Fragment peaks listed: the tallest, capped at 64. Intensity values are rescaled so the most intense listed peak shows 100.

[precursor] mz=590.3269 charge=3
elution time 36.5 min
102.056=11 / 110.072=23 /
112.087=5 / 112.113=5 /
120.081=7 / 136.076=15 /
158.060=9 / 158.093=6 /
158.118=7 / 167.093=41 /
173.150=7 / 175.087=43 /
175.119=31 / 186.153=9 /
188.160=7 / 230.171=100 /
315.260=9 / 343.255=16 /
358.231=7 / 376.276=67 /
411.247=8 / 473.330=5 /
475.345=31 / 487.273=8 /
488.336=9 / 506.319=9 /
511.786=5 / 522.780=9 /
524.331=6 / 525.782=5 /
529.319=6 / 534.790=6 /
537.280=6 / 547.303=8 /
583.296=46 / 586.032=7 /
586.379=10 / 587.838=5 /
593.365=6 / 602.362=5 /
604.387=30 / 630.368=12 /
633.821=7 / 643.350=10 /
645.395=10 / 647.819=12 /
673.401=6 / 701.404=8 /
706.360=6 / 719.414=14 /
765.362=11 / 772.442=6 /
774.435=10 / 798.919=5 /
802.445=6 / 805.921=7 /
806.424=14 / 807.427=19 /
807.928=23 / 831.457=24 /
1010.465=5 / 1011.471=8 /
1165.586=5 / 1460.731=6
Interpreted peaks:
- y1 +K(tmt), 376.276
- y2 +V, 475.345
- y3 +E, 604.387
- y4 +D, 719.414
- b1 +(tmt)-L, 343.255
- b2 +Y, 506.319
- b6 2+, 525.782
- b7 +D, 1165.586
- b7 2+, 583.296
- b8 2+ +E, 647.819
- y3-H2O, 586.379
- y4-H2O, 701.404
- b3-NH3, 645.395
- b4-NH3, 774.435
- b5-NH3, 831.457
- a1, 315.260
- imm. E, 102.056
- imm. R-NH3, 112.087
- imm. Y, 136.076
- cleaved tag, 230.171
Possible identities:
  (tmt)-LYREGW(ox)DEVK(tmt) - 75%

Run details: The sample was sourced from Mus musculus. Sample conditions: strain: C57BL/6 background; material: tibialis anterior muscle; health: mixed: healthy and Duchenne muscular dystrophy models; time: 16 weeks of age; multiplexed genotypes: wild type, mdx, mdx52 (3 mice each); fraction: IEF fraction 63. Proteins were cut into peptides with trypsin. The mass spectrometer used was Q Exactive, with HCD as the fragmentation method.